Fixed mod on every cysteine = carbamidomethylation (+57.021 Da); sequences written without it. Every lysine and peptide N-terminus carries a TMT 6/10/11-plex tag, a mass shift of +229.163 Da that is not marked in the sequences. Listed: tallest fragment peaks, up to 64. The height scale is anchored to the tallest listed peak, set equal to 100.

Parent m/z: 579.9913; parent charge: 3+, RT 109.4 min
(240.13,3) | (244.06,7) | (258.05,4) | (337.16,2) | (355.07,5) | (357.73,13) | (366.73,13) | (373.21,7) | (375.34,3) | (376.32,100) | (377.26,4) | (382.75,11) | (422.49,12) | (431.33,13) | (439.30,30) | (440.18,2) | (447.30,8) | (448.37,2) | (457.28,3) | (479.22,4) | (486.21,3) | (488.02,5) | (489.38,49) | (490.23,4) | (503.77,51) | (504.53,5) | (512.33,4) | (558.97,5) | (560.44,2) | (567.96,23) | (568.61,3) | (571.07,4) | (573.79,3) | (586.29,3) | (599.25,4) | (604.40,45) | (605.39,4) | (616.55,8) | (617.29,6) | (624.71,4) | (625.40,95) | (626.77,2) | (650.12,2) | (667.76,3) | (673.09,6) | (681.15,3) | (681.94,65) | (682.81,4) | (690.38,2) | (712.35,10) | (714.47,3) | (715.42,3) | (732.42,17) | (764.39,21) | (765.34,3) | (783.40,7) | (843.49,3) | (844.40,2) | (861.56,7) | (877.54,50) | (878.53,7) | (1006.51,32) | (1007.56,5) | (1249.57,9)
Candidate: LNCFLEQDLK
Confidence: 99%
Close rivals: nothing close
Modified residues: only the fixed ones; Monoisotopic mass: 1736.9537 Da; Precursor mass error: -0.9 ppm; Bond coverage: 8 of 9; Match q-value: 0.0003; Source protein: Kinesin-like protein KIF11 (KIF11, P52732); Position in protein: 909-918; Precursor neutral mass: 1736.952 Da
Peak assignments: 376.32: y1, 489.38: y2, 604.40: y3, 732.42: y4, 366.73: y4²⁺, 861.56: y5, 431.33: y5²⁺, 488.02: y6²⁺, 457.28: b2, 617.29: b3, 764.39: b4, 382.75: b4²⁺, 877.54: b5, 1006.51: b6, 503.77: b6²⁺, 567.96: b7²⁺, 1249.57: b8, 625.40: b8²⁺, 681.94: b9²⁺, 586.29: y3-H2O, 714.47: y4-H2O, 357.73: y4-H2O²⁺, 843.49: y5-H2O, 422.49: y5-H2O²⁺, 599.25: b3-H2O, 439.30: b5²⁺ or b2-H2O, 377.26: y1 M+1, 490.23: y2 M+1, 605.39: y3 M+1, 765.34: b4 M+1, 878.53: b5 M+1, 1007.56: b6 M+1

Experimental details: The sample comes from Homo sapiens. Conditions of this sample: fraction: 18. Proteins were subjected to digestion with trypsin. Instrument = Orbitrap Fusion Lumos; fragmentation = CID. Fragment masses are of low resolution, good to about 0.5 m/z.